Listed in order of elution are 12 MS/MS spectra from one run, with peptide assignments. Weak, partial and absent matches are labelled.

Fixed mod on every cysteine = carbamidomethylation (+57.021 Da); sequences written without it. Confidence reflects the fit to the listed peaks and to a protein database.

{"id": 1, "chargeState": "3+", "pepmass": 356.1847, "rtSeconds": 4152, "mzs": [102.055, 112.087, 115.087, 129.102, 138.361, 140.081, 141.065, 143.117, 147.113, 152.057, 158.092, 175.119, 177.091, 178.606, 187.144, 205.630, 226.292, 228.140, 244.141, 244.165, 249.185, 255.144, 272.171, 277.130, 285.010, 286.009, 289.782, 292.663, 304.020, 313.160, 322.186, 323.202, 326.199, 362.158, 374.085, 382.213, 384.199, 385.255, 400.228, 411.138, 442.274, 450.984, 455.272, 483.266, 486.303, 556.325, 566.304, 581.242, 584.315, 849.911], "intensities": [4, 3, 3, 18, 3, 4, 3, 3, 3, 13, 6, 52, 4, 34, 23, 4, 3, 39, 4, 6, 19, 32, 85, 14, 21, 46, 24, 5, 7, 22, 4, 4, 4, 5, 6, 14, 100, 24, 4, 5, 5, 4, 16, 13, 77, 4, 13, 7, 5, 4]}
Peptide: SRS(+79.97)AVTLPR
Est. probability: 95%
Alternatives: S(+79.97)RSAVTLPR (confidence 5%)
These differ only in where the modification sits.
Formula: C41H76N15O16P
Theoretical neutral mass: 1065.5332 Da
Error: -0.9 ppm
Explained intensity: 53%
Measured neutral mass: 1065.532 Da
Order not shown by the fragments: S1-R2, A4-V5
Assigned peaks, assuming the first: y1 (175.119), y2 (272.171), y3 (385.255), y4 (486.303), b2 (244.141), b3 (411.138), b5 (581.242), y1-NH3 (158.092), y2-NH3 (255.144), b3-H3PO4 (313.160), b4-H3PO4 (384.199), b5-H3PO4 (483.266), b6-H3PO4 (584.315), b6-H3PO4++ (292.663), immonium R-NH3 (112.087)

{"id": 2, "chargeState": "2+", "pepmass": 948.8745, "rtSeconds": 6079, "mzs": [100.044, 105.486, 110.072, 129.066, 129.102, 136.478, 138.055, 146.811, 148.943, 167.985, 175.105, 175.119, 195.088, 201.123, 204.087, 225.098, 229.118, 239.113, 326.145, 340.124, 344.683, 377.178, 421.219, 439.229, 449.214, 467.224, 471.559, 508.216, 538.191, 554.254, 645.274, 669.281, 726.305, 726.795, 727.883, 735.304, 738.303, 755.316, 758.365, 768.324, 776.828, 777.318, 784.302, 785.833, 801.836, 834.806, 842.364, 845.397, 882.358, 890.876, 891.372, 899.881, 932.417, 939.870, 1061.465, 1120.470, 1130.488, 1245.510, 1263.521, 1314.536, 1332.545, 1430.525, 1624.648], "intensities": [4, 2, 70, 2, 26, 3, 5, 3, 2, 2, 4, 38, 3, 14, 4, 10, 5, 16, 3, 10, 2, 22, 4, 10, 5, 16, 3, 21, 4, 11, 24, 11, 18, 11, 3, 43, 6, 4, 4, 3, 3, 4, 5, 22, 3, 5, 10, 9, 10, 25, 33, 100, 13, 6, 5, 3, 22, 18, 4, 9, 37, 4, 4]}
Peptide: DLTHSDS(+79.97)ESSLHMSDR
Est. probability: 99%
Alternatives: none
Formula: C71H114N23O34PS
Theoretical neutral mass: 1895.7357 Da
Error: -0.7 ppm
Explained intensity: 80%
Measured neutral mass: 1895.734 Da
Order not shown by the fragments: S14-D15
Assigned peaks: y1 (175.119), y3 (377.178), y4 (508.216), y5 (645.274), y6 (758.365), y7 (845.397), y8 (932.417), y9 (1061.465), y12 (1430.525), y13++ (784.302), y14++ (834.806), y15++ (891.372), b2 (229.118), b4 (467.224), b5 (554.254), b6 (669.281), y10-H3PO4 (1130.488), y11-H3PO4 (1245.510), y12-H3PO4 (1332.545), y13-H3PO4++ (735.304), y14-H3PO4++ (785.833), y15-H3PO4++ (842.364), y15-H2O++ (882.358), b4-H2O (449.214), b7-H3PO4 (738.303), b14-H3PO4++ (755.316), b15-H3PO4 (1624.648), a2 (201.123), a4 (439.229), p-H3PO4++ (899.881), p-H2O++ (939.870), internal-HS (225.098), internal-TH (239.113), internal-THS (326.145), internal-HSD (340.124), immonium H (110.072)

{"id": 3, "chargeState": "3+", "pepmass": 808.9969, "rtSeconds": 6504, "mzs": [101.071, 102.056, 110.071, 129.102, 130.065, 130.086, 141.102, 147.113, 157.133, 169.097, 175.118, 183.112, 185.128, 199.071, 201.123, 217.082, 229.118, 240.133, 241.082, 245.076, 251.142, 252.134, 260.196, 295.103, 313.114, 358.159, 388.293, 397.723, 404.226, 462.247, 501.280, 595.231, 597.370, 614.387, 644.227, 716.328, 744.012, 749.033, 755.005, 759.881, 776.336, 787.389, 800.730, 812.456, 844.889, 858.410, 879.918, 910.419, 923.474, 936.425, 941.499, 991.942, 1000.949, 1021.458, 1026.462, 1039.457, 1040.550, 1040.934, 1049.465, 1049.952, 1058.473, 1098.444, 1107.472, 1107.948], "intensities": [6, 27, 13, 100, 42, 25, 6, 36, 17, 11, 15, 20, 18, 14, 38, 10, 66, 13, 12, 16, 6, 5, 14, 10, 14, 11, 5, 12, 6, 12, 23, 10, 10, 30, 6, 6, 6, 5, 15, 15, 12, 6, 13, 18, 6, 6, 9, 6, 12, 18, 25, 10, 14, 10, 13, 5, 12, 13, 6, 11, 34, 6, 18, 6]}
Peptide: IDENS(+79.97)DKEM(+15.99)EVEES(+79.97)PEKIK
Est. probability: 99%
Alternatives: none
Formula: C93H155N23O46P2S
Theoretical neutral mass: 2423.9693 Da
Error: -0.2 ppm
Explained intensity: 50%
Measured neutral mass: 2423.969 Da
Order not shown by the fragments: I1-D2, N4-E10, E13-S14, P15-E16
Assigned peaks: y1 (147.113), y2 (260.196), y3 (388.293), y5 (614.387), y7 (910.419), y8 (1039.457), b2 (229.118), b3 (358.159), b10++ (644.227), y1-H2O (129.102), y1-NH3 (130.086), y5-NH3 (597.370), y7-H3PO4 (812.456), y8-H3PO4 (941.499), y8-H2O (1021.458), y9-H3PO4 (1040.550), y13-H3PO4++ (787.389), y14-H3PO4++ (844.889), y17-H3PO4++ (1049.952), y18-H3PO4++ (1107.472), b10-H3PO4++ (595.231), a2 (201.123), p-H3PO4+++ (776.336), immonium E (102.056)

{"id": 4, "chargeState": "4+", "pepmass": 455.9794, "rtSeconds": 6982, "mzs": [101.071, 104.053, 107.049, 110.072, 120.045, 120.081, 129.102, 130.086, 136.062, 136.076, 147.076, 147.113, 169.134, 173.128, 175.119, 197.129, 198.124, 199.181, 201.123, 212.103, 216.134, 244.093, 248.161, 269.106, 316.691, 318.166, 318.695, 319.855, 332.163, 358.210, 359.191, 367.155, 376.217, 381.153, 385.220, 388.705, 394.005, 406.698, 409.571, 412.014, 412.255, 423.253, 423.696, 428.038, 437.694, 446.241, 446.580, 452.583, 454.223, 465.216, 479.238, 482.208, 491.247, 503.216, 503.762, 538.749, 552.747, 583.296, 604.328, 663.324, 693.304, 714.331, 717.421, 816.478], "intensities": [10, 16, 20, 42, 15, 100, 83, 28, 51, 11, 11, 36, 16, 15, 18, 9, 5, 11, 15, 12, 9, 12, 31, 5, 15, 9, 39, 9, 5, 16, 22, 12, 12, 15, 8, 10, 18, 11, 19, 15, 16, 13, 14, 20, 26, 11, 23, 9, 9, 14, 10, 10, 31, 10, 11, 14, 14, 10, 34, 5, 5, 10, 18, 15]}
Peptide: ISSKS(+79.97)PGHMVILDQTK
Est. probability: 85%
Alternatives: ISS(+79.97)KSPGHMVILDQTK (confidence 15%)
These differ only in where the modification sits.
Formula: C75H130N21O27PS
Theoretical neutral mass: 1819.8903 Da
Error: -1.0 ppm
Explained intensity: 44%
Measured neutral mass: 1819.888 Da
Order not shown by the fragments: I1-S2, S3-H8
Assigned peaks, assuming the first: y1 (147.113), y2 (248.161), y3 (376.217), y4 (491.247), y5 (604.328), y6 (717.421), y7 (816.478), b2 (201.123), b8++ (437.694), b9++ (503.216), b10++ (552.747), y1-H2O (129.102), y1-NH3 (130.086), y3-H2O (358.210), y3-NH3 (359.191), b8-H3PO4++ (388.705), b9-H3PO4++ (454.223), b10-H3PO4++ (503.762), b13-H2O++ (714.331), a2 (173.128), immonium Q (101.071), immonium M (104.053), immonium H (110.072)

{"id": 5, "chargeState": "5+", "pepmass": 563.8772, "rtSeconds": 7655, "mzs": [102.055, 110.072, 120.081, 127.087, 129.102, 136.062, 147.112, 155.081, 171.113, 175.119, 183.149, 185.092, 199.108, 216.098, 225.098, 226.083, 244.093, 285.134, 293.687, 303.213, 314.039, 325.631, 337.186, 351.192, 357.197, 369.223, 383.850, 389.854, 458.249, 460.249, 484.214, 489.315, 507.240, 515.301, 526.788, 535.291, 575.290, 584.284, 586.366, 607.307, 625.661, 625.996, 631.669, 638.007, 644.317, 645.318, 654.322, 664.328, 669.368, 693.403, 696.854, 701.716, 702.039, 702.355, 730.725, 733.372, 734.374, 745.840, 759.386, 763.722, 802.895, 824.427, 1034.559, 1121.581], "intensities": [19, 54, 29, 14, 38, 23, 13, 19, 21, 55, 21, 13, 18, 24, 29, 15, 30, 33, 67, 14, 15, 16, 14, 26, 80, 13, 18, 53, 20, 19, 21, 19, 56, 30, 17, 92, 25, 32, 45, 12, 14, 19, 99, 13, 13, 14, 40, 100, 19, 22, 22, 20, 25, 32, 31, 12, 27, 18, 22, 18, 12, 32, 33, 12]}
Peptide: NEFHSPIGLTRPSPDERES(+79.97)PSVKR
Est. probability: 85%
Alternatives: another sequence or form (confidence 15%)
Formula: C117H188N37O42P
Theoretical neutral mass: 2814.3450 Da
Error: +1.6 ppm
Explained intensity: 38%
Measured neutral mass: 2814.350 Da
Order not shown by the fragments: N1-E2, F3-S5, P6-I7, G8-D15, E16-R17, E18-S19, S21-V22
Assigned peaks: y1 (175.119), y2 (303.213), y4 (489.315), y5 (586.366), y5++ (293.687), y9++ (584.284), y9+++ (389.854), y17+++ (664.328), y19+++ (734.374), b2 (244.093), b17+++ (645.318), y9-H3PO4++ (535.291), y13-H3PO4++ (733.372), b2-H2O (226.083), a2 (216.098), immonium E (102.055), immonium H (110.072), immonium F (120.081)

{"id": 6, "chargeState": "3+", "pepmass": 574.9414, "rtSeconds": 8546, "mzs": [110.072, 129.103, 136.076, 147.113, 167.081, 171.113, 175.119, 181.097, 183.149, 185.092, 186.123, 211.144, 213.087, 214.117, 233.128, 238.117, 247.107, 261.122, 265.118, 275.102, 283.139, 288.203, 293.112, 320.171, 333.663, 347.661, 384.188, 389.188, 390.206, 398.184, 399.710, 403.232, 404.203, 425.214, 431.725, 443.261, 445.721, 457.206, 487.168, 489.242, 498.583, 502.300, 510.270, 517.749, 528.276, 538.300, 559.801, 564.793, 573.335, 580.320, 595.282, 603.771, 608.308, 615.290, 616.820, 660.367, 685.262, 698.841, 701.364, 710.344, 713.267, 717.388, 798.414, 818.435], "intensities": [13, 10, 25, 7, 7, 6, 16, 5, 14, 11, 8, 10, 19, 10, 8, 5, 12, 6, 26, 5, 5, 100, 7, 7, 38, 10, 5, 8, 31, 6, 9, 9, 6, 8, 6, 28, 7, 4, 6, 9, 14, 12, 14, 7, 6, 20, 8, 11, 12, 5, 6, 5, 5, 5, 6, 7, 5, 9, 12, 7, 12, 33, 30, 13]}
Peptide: LPSGSGAAS(+79.97)PTGSAVDIR
Est. probability: 90%
Alternatives: none
Formula: C68H116N21O29P
Theoretical neutral mass: 1721.7985 Da
Error: +2.2 ppm
Explained intensity: 31%
Measured neutral mass: 1721.802 Da
Order not shown by the fragments: L1-P2, S3-P10
Assigned peaks: y1 (175.119), y2 (288.203), y3 (403.232), y4 (502.300), y5 (573.335), y6 (660.367), y7 (717.388), y8 (818.435), b2 (211.144), y11-H3PO4++ (528.276), b9-H3PO4 (710.344), a2 (183.149), internal-PSGSGA (457.206)

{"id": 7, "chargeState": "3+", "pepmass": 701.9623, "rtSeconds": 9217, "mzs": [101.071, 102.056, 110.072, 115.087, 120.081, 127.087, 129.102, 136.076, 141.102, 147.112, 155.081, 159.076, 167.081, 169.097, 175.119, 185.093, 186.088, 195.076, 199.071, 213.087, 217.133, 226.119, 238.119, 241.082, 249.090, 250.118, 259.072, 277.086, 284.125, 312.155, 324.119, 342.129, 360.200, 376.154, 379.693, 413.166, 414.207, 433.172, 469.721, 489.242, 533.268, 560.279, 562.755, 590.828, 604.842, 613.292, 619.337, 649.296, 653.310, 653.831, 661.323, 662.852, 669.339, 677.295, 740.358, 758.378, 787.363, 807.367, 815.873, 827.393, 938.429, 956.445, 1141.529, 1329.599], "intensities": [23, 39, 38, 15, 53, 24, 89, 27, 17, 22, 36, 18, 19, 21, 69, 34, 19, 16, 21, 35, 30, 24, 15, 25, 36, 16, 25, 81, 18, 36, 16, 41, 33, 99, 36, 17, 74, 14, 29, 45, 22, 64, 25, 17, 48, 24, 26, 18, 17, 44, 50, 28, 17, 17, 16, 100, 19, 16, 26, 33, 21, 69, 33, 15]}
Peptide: M(+15.99)EVGPFSTGQES(+79.97)PTAENAR
Est. probability: 99%
Alternatives: none
Formula: C83H131N24O36PS
Theoretical neutral mass: 2102.8616 Da
Error: +1.6 ppm
Explained intensity: 58%
Measured neutral mass: 2102.865 Da
Order not shown by the fragments: M1-E2, P5-F6, S7-S12, N17-A18
Assigned peaks: y1 (175.119), y3 (360.200), y4 (489.242), y5 (560.279), y6 (661.323), y7 (758.378), y7++ (379.693), b2 (277.086), b3 (376.154), b4 (433.172), b6 (677.295), y8-H3PO4 (827.393), y8-H3PO4++ (414.207), y9-H3PO4 (956.445), y11-H3PO4 (1141.529), y13-H3PO4 (1329.599), y15-H3PO4++ (787.363), y16-H3PO4++ (815.873), b2-CH4SO (213.087), b2-H2O (259.072), b3-CH4SO (312.155), a2 (249.090), internal-GP-CO (127.087), internal-GP (155.081), internal-TG (159.076), internal-GQ (186.088), immonium Q (101.071), immonium E (102.056), immonium F (120.081)

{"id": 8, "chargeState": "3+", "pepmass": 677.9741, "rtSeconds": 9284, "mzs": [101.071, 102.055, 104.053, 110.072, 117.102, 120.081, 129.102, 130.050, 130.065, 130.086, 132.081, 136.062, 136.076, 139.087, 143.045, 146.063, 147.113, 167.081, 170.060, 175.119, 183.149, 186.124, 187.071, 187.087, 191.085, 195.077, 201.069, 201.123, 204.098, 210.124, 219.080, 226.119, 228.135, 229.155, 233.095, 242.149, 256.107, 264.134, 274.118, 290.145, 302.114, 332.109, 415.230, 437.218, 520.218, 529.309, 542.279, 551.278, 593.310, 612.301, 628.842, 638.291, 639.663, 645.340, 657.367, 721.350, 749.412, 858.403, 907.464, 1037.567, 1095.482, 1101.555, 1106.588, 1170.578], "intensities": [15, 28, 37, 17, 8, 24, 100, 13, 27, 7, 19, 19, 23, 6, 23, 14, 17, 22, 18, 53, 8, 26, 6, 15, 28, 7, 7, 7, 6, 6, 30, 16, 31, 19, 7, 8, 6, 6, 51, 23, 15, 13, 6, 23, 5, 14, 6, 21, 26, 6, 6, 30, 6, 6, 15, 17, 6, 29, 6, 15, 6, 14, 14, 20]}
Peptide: MSMTGAGKS(+79.97)PPSVQSLAM(+15.99)R
Est. probability: 80%
Alternatives: another sequence or form (confidence 20%)
Measured neutral mass: 2030.900 Da
Assigned peaks: y1 (175.119), y5 (593.310), y8 (907.464), y10 (1101.555), b2 (219.080), y5-CH4SO (529.309), y6-CH4SO (657.367), y10-H2O++ (542.279), y11-H3PO4 (1170.578), b2-H2O (201.069), b3-H2O (332.109), a2 (191.085), immonium Q (101.071), immonium M (104.053)

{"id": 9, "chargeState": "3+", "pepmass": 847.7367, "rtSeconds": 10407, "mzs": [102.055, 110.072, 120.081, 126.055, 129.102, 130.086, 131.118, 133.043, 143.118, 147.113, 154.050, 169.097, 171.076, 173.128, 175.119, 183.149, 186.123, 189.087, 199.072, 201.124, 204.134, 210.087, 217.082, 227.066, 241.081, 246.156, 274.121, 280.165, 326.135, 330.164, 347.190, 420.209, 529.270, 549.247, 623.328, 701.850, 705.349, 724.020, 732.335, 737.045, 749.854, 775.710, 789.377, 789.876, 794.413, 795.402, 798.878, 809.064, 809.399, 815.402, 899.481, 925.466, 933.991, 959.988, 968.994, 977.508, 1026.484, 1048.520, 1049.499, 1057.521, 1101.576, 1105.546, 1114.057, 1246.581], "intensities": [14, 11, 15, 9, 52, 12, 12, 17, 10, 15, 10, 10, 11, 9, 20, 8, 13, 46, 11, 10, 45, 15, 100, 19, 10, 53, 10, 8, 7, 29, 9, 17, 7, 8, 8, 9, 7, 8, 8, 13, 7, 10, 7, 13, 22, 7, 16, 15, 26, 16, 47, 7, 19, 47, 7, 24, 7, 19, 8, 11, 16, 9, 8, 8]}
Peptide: SELCSS(+79.97)PLGKRPLNELMESEGK
Est. probability: 90%
Alternatives: none
Formula: C102H174N29O40PS2
Theoretical neutral mass: 2540.1652 Da
Error: +9.1 ppm
Explained intensity: 50%
Measured neutral mass: 2540.188 Da
Order not shown by the fragments: S1-E2, S5-S6, P7-L8, G9-K10, P12-M17, S19-E20
Assigned peaks: y1 (147.113), y2 (204.134), y4 (420.209), y5 (549.247), y11 (1246.581), y12++ (701.850), y14++ (794.413), y16++ (899.481), y18++ (1026.484), b2 (217.082), b3 (330.164), y1-H2O (129.102), y1-NH3 (130.086), y2-H2O (186.123), y17-H3PO4++ (933.991), y18-H3PO4++ (977.508), y19-H3PO4++ (1057.521), y20-H3PO4++ (1114.057), b2-H2O (199.072), a2 (189.087), internal-LC (274.121), immonium E (102.055), immonium C(cam) (133.043)

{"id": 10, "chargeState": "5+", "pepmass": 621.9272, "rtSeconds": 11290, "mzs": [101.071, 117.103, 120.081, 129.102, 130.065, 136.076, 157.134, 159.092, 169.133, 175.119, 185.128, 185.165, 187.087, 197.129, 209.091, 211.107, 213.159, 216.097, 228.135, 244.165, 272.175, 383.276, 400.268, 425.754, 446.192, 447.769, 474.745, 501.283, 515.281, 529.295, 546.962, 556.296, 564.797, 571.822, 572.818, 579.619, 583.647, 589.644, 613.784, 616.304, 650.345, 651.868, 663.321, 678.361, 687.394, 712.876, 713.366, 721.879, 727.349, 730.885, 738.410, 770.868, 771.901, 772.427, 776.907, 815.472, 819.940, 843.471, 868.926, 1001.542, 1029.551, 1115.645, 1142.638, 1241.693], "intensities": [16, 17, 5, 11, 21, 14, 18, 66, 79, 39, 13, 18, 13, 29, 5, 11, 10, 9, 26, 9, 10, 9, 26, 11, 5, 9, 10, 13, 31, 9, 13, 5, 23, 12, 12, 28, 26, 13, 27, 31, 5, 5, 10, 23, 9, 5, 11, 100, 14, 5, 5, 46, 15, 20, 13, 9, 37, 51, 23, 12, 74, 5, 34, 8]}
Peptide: LIRPEYAWIVQPVSGAVYDRPGAS(+79.97)PKR
Est. probability: 99%
Alternatives: none
Formula: C139H218N39O40P
Theoretical neutral mass: 3104.5961 Da
Error: +1.1 ppm
Explained intensity: 72%
Measured neutral mass: 3104.600 Da
Order not shown by the fragments: L1-R3, P4-Y6, P12-V13, G15-A16, Y18-D19, R20-S24, P25-K26
Assigned peaks: y1 (175.119), y3 (400.268), y8++ (474.745), y10++ (613.784), y11++ (663.321), y13++ (727.349), y14++ (770.868), y16++ (868.926), y16+++ (579.619), b3 (383.276), b6 (772.427), b7 (843.471), b8 (1029.551), b8++ (515.281), b9 (1142.638), b9++ (571.822), b10 (1241.693), y8-H3PO4++ (425.754), y10-H3PO4++ (564.797), y13-H3PO4++ (678.361), y14-H3PO4++ (721.879), y16-H3PO4++ (819.940), a7 (815.472), internal-PV-CO (169.133), internal-IV-CO (185.165), internal-PV (197.129), internal-IV (213.159), internal-SGA (216.097), internal-VQ (228.135), immonium Q (101.071), immonium Y (136.076), immonium W (159.092)

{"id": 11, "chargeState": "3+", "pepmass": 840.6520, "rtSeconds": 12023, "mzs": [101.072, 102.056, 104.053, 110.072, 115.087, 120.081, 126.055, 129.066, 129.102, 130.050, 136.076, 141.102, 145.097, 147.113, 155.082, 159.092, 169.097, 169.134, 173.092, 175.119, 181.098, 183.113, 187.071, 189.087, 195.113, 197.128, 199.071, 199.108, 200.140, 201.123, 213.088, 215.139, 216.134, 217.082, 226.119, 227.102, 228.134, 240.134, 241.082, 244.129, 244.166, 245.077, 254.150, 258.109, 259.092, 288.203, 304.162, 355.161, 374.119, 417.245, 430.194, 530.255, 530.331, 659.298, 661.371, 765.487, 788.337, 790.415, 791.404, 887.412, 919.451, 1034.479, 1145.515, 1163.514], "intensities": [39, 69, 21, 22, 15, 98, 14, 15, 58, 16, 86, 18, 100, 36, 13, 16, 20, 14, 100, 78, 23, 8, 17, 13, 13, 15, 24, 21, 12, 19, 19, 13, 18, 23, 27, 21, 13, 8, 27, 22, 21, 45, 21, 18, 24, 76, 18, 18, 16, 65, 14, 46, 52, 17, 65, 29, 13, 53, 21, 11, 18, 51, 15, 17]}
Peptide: TAAGEYDS(+79.97)VS(+79.97)ESEDEEMLEIR
Est. probability: 35%
Alternatives: TAAGEYDSVS(+79.97)ES(+79.97)EDEEMLEIR (confidence 25%); TAAGEYDS(+79.97)VSES(+79.97)EDEEMLEIR (confidence 25%)
These differ only in where the modification sits.
Measured neutral mass: 2518.934 Da
Assigned peaks, assuming the first: y1 (175.119), y2 (288.203), y3 (417.245), y4 (530.331), y5 (661.371), y6 (790.415), y7 (919.451), y8 (1034.479), y9 (1163.514), b2 (173.092), b3 (244.129), b5 (430.194), y9-H2O (1145.515), b2-H2O (155.082), b3-H2O (226.119), a2 (145.097), a3 (216.134), internal-AG-CO (101.072), internal-AG (129.066), internal-GE (187.071), internal-ES-CO (189.087), internal-ES-H2O (199.071), internal-ES (217.082), internal-EE-H2O (241.082), internal-ED (245.077), internal-AGE (258.109), internal-EE (259.092), internal-EDE (374.119), immonium E (102.056), immonium M (104.053), immonium Y (136.076)

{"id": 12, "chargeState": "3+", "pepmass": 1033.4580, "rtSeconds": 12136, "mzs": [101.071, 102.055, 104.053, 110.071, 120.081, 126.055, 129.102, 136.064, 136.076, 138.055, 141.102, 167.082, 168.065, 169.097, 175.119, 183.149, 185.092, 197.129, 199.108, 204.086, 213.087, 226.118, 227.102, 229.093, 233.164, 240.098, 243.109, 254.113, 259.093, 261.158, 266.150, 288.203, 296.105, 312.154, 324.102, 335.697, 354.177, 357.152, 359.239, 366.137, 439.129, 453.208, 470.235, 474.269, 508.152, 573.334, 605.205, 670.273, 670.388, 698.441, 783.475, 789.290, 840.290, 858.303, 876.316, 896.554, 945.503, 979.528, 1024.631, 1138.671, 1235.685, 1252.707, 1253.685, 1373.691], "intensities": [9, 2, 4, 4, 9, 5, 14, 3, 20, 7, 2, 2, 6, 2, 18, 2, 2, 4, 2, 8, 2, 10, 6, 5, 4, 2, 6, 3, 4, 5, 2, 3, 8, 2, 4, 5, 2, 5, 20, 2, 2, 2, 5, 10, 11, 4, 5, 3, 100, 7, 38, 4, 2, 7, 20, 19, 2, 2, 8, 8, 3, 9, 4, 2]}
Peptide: CYDS(+79.97)PPSSPEMNNSSINNQLLPVDAIR
Est. probability: 80%
Alternatives: CYDSPPSS(+79.97)PEMNNSSINNQLLPVDAIR (confidence 10%)
These differ only in where the modification sits.
Measured neutral mass: 3097.352 Da
Assigned peaks, assuming the first: y1 (175.119), y2 (288.203), y3 (359.239), y4 (474.269), y5 (573.334), y6 (670.388), y6++ (335.697), y7 (783.475), y8 (896.554), y9 (1024.631), y10 (1138.671), y11 (1252.707), b2 (324.102), b3 (439.129), y11-NH3 (1235.685), b4-H3PO4 (508.152), b5-H3PO4 (605.205), b7-H3PO4 (789.290), b8-H3PO4 (876.316), a2 (296.105), internal-PS-H2O (167.082), internal-PS (185.092), internal-PV (197.129), internal-PE-CO (199.108), internal-PE (227.102), internal-NN (229.093), internal-NQ (243.109), internal-PVD (312.154), internal-NNQ (357.152), internal-INNQ (470.235), immonium Q (101.071), immonium E (102.055), immonium M (104.053), immonium Y (136.076)

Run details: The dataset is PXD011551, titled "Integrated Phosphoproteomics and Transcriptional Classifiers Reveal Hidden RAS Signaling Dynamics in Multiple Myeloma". The sample material stems from Homo sapiens. Recorded for this sample: health: multiple myeloma; strain: AMO-1; extract: phosphopeptide enrichment (Fe3+-IMAC). For digestion, trypsin was used. Mass spectrometer: Q Exactive Plus. Fragmentation method: HCD.